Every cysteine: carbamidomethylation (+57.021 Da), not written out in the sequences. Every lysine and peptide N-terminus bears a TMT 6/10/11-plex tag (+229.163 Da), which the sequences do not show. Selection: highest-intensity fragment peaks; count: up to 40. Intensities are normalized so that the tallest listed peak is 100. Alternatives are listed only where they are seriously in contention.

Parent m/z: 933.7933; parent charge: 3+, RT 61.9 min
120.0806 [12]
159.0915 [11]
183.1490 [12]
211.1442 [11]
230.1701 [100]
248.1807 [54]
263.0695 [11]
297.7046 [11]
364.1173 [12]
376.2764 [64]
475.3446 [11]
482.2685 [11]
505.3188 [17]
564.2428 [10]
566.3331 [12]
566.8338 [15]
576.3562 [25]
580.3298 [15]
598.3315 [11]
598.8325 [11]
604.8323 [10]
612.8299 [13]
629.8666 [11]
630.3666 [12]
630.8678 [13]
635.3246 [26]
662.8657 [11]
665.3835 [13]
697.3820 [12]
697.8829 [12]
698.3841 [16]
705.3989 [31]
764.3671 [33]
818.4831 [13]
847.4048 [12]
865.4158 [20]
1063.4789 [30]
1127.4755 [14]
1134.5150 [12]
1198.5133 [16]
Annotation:
- y(1), 376.2764
- y(2), 505.3188
- y(3), 576.3562
- y(4), 705.3989
- y(5), 818.4831
- b(3), 635.3246
- b(4), 764.3671
- b(5), 865.4158
- b(7), 1127.4755
- b(8), 1198.5133
- b(5)-H2O, 847.4048
- b(7)-CH4SO, 1063.4789
- b(8)-CH4SO, 1134.5150
- internal TM[+15.9949]D, 364.1173
- Imm-F, 120.0806
- whole tag, 230.1701
ID: EFEETM[+15.9949]DALQADIDQLEAEK
Confidence: 0.99
Mods: oxidation on M6; Chemical formula: C114[13C]8H193N25[15N]2O45S; Calculated mass: 2798.3574 Da; Precursor error: +0.3 ppm; Bond coverage: 10 of 19; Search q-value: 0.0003; Order not fixed by the main ion series: E1-E3, M6-D7, L9-Q15

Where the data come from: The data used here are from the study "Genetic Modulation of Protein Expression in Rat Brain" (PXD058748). Taxonomy: Rattus norvegicus. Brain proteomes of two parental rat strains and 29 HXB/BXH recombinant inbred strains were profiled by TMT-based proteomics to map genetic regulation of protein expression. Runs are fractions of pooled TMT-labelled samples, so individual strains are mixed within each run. Sample details: material: whole brain. Protease: trypsin. Precursors were fragmented using HCD; instrument: Orbitrap Fusion.